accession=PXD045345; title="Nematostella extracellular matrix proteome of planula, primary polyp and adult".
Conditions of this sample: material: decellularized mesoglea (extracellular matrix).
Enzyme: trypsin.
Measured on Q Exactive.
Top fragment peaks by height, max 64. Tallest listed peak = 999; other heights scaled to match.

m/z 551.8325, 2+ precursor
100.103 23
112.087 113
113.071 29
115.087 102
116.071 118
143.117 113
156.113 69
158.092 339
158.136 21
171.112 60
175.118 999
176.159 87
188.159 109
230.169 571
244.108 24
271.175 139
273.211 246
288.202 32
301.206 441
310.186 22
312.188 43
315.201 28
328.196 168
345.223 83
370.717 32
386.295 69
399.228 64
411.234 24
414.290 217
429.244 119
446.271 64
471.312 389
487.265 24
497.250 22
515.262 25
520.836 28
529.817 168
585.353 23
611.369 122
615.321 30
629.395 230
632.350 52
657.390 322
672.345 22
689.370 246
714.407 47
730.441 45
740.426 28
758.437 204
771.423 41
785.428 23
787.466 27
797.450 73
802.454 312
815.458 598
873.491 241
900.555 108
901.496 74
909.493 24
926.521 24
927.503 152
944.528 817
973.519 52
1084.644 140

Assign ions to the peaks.
175.118 [y1]; 288.202 [y2]; 345.223 [y3]; 446.271 [y4]; 632.350 [y5]; 689.370 [y6]; 802.454 [y7]; 301.206 [b1]; 414.290 [b2]; 471.312 [b3]; 657.390 [b4]; 758.437 [b5]; 815.458 [b6]; 158.092 [y1-NH3]; 271.175 [y2-NH3]; 328.196 [y3-NH3]; 429.244 [y4-NH3]; 615.321 [y5-NH3]; 672.345 [y6-NH3]; 785.428 [y7-NH3]; 740.426 [b5-H2O]; 797.450 [b6-H2O]; 273.211 [a1]; 386.295 [a2]; 629.395 [a4]; 730.441 [a5]; 787.466 [a6]; 143.117 [internal LG-CO]; 171.112 [internal LG]; 244.108 [internal GW]; 112.087 [R-NH3 immonium]; 230.169 [intact tag]

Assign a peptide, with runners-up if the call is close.
(+229.16)-ALGWTGLR
Match probability: 99%